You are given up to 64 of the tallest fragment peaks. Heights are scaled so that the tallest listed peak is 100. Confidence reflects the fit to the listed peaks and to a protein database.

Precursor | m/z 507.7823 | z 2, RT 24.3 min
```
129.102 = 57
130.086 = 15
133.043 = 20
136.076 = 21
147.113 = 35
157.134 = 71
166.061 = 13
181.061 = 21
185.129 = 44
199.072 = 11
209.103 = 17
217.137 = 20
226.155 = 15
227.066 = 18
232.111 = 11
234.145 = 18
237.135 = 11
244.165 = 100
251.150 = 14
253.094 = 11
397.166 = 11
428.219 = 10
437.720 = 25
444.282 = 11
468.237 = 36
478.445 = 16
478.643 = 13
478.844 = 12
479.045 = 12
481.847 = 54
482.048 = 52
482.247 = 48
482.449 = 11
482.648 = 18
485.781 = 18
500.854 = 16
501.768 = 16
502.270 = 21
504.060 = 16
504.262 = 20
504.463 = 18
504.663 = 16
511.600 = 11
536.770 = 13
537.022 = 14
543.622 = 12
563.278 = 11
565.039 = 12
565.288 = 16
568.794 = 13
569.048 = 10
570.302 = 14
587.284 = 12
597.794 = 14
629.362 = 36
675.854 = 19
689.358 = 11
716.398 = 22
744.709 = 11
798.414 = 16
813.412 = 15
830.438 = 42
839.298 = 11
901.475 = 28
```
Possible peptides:
1. LANSGQTVPK - secure
Error: -0.5 ppm | Intensity explained: 36% | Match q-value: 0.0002 | Stretches of unproven order: G5-Q6, T7-V8
Peak labels: y1 147.113, y2 244.165, y4 444.282, y6 629.362, y7 716.398, y8 830.438, y9 901.475, b2 185.129, y1-H2O 129.102, y1-NH3 130.086, y2-H2O 226.155, y8-NH3 813.412, a2 157.134

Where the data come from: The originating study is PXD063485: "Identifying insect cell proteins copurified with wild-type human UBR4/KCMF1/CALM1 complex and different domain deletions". Sample: Trichoplusia ni. Sample details: strain: High Five cells; material: purified recombinant human UBR4/KCMF1/CALM1 complex with copurified insect proteins; extract: HisTrap affinity and size-exclusion purification. Digest: trypsin. Fragment spectra were generated by HCD and measured on Orbitrap Exploris 480.